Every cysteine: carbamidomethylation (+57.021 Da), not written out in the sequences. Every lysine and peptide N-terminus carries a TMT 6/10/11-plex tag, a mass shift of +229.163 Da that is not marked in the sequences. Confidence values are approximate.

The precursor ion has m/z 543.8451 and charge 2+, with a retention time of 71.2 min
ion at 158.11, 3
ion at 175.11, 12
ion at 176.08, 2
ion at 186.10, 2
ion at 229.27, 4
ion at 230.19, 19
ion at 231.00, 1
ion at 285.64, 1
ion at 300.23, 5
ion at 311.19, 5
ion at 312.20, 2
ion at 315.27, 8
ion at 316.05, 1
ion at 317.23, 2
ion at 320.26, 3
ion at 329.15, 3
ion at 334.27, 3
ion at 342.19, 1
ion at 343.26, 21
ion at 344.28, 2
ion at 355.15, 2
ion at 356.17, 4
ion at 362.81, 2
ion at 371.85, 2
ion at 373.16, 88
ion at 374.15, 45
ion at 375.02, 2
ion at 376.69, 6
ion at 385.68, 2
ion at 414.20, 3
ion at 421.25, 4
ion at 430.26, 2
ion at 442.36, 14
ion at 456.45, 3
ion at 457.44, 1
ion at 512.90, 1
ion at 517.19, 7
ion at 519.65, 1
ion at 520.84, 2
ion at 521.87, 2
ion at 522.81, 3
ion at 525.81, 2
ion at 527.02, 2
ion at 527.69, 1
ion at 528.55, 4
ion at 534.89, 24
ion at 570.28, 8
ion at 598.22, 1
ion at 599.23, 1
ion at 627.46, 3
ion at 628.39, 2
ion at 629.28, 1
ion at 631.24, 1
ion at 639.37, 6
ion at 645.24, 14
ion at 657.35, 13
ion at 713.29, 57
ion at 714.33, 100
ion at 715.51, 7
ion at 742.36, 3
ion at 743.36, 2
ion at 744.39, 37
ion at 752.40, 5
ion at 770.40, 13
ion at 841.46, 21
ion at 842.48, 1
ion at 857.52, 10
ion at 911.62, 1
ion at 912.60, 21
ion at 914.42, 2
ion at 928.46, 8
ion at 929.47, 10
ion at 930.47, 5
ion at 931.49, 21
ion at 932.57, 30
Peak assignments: 175.11 y1 | 430.26 y4 | 517.19 y5 | 645.24 y6 | 744.39 y7 | 373.16 y7(2+) | 343.26 b1 | 442.36 b2 | 570.28 b3 | 657.35 b4 | 770.40 b5 | 841.46 b6 | 912.60 b7 | 158.11 y1-17 | 639.37 b4-18 | 752.40 b5-18 | 315.27 a1 | 414.20 a2 | 534.89 precursor-18(2+) | 842.48 b6 13C
Plausible peptides:
- LVQSIAAR	0.99
Mods: only the fixed ones | Calculated mass: 1085.6760 Da | Mass error: -0.3 ppm | Intensity explained: 44% | Bonds covered: 7 of 7 | Protein: FHA domain-interacting nucleolar phosphoprotein (PAPYR_1339, A0ABQ8UUE3) | Location: 179-186 | Organism: Paratrimastix pyriformis | Neutral mass: 1085.676 Da

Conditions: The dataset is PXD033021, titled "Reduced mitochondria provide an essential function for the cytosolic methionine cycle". The sample was obtained from Paratrimastix pyriformis. The sample: material: cells; tmt channels: differential centrifugation subcellular fractions (LOPIT). The digest was prepared with trypsin. Acquisition details: instrument Orbitrap Fusion, fragmentation CID. Fragment tolerance: 0.5 m/z.